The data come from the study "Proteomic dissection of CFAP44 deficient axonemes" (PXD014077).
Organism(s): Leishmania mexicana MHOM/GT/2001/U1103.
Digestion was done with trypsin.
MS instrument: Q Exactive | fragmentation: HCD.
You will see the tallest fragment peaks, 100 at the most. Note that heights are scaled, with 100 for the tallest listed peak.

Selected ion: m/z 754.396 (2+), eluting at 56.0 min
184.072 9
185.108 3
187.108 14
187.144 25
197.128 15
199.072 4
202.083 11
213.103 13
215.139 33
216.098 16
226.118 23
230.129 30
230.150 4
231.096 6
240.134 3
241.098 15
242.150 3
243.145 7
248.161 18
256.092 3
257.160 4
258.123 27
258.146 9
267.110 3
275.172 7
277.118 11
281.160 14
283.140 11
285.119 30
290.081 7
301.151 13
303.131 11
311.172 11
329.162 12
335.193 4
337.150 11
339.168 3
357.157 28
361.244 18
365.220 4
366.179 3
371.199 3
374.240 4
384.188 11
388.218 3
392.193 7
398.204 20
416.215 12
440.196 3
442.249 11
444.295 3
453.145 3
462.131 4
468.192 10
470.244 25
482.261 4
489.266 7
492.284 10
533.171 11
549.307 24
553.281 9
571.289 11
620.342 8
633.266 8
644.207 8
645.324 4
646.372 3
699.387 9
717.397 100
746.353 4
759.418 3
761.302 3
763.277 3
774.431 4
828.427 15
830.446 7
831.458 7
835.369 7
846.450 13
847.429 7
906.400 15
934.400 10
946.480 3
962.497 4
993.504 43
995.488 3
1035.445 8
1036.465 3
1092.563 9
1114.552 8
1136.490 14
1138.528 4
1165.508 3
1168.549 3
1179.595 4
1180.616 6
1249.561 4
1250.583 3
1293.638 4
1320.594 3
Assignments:
717.40 y7
993.50 y9
215.14 b2
285.12 int TNS-H2O
357.16 int PAGM
187.14 a2
470.24 int PAGML
549.31 y5
226.12 int PAG
398.20 b4-H2O
248.16 y2
361.24 y3
197.13 b2-H2O
828.43 y8-H2O
301.15 int NSV
846.45 y8
416.22 b4
311.17 b3-H2O
571.29 int PAGMLT
303.13 int TNS
283.14 int NSV-H2O
492.28 y4
1092.56 y10
699.39 y7-H2O
620.34 y6
230.15 y2-H2O
1179.60 y11
645.32 b6-NH3
1293.64 y12
388.22 a4
Putative peptide: ITNSVFEPAGMLTK (99%)
Backbone bonds with an ion: 11 of 13 | From protein: Tubulin alpha chain (LMXM_13_0280, E9AP62) | Taxon: Leishmania mexicana | Precursor neutral mass: 1506.777 Da | Cleavage: one end was not made by the enzyme | Residues whose order the peaks leave open: I1-T2, T13-K14